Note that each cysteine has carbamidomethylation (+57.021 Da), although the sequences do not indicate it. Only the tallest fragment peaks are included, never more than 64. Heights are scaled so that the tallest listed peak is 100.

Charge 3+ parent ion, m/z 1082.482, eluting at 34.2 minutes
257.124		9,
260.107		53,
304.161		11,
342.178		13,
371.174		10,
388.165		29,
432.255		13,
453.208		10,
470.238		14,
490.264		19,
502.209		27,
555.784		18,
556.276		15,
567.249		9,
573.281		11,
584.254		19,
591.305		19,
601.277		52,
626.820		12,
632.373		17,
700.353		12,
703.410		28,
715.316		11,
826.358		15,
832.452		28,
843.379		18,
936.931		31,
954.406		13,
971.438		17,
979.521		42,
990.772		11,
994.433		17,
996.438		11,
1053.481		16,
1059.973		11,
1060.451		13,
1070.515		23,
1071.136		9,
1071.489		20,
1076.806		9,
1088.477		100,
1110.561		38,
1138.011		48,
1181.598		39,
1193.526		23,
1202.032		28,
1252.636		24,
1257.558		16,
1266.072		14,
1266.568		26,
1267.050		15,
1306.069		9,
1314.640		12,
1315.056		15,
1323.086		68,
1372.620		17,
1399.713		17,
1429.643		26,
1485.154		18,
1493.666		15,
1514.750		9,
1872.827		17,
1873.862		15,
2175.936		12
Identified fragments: {"1088.48": "y20(2+)", "1323.09": "y24(2+)", "260.11": "b2", "601.28": "b5", "1138.01": "y21(2+)", "979.52": "y8", "1181.60": "y10", "1110.56": "y9", "936.93": "y17(2+)", "388.17": "b3", "703.41": "y6", "1202.03": "y22(2+)", "832.45": "y7", "502.21": "b4", "1429.64": "y26(2+)", "1266.57": "y23(2+) 13C", "1252.64": "y11", "1193.53": "y22-17(2+)", "1070.52": "b9", "584.25": "b5-17", "490.26": "y8(2+)", "591.31": "y10(2+)", "1485.15": "y27-17(2+)", "843.38": "b7", "555.78": "y9(2+)", "994.43": "y18(2+)", "1372.62": "y25(2+)", "1872.83": "y17", "1399.71": "y12", "632.37": "y5", "971.44": "b8", "1053.48": "b9-17", "1257.56": "y23-17(2+)", "1493.67": "y27(2+)", "826.36": "b7-17", "1266.07": "y23(2+)", "470.24": "internal QQNV", "342.18": "internal QNV", "954.41": "b8-17", "432.26": "y3", "2175.94": "y20", "700.35": "y12(2+)", "626.82": "y11(2+)", "715.32": "b6", "573.28": "a5", "304.16": "y2", "1076.81": "precursor-17(3+)", "257.12": "internal QQ"}
Proposed peptide: MQQNVNQQVGMDGGDEDFAAMFEASLKER
Estimated probability: 0.99
Not ruled out: none close
Theoretical neutral mass: 3244.4223 Da; Share of listed intensity explained: 86%; Backbone bonds with an ion: 20 of 28; Protein match: Small ribosomal subunit protein bS1 (rpsA, Q1D5U8); Position in protein: 1-29; Protein's organism: Myxococcus xanthus; Observed mass: 3244.424 Da; Order taken from the database: M1-Q2, G10-M11, G13-D17, S25-L26, E28-R29

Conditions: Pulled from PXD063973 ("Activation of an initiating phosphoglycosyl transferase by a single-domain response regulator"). Taxon: Myxococcus xanthus DK 1622. Sample conditions: strain: DK1622 background; material: cells. Peptides were produced with trypsin as the protease. MS instrument: Orbitrap Exploris 480 | fragmentation: HCD.